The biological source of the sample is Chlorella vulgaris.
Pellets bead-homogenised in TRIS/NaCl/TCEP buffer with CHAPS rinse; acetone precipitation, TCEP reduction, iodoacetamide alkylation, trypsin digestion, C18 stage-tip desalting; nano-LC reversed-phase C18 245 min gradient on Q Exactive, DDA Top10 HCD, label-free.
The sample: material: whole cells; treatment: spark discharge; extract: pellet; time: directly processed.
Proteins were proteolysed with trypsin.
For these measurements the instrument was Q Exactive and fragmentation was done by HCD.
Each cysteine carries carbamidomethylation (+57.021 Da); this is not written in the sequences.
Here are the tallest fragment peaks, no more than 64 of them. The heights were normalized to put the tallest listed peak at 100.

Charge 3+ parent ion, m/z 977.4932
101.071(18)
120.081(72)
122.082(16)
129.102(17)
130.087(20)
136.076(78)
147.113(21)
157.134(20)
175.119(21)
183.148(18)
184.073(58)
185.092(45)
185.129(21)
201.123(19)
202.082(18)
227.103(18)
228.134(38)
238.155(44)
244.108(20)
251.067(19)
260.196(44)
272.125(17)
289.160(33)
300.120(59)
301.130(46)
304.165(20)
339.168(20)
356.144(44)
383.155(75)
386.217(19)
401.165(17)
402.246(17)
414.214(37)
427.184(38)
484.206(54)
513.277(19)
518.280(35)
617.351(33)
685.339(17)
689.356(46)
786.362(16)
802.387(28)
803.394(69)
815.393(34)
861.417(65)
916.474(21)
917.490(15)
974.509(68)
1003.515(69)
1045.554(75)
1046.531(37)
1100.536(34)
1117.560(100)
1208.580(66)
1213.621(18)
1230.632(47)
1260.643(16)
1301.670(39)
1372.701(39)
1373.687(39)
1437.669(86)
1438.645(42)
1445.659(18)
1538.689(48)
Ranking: {"GWGIVEFETPEEALAAINSLNGTELGGR": "99%"}
Mods: none
Formula: C129H200N34O44
Precursor error: +4.1 ppm
Matched intensity: 39%
Bond coverage: 16 of 27
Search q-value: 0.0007
Source protein: RRM domain-containing protein (D9Q98_002171, A0A9D4TVV3)
Interpreted peaks: y1 175.119; y3 289.160; y4 402.246; y7 689.356; y8 803.394; y9 916.474; y10 1003.515; y11 1117.560; y12 1230.632; y13 1301.670; y14 1372.701; b2 244.108; b3 301.130; b4 414.214; b5 513.277; b13 1445.659; y8-NH3 786.362; y11-NH3 1100.536; y12-NH3 1213.621; a4 386.217; internal LGG 228.134; internal PEE 356.144; internal PEEA 427.184; imm(F) 120.081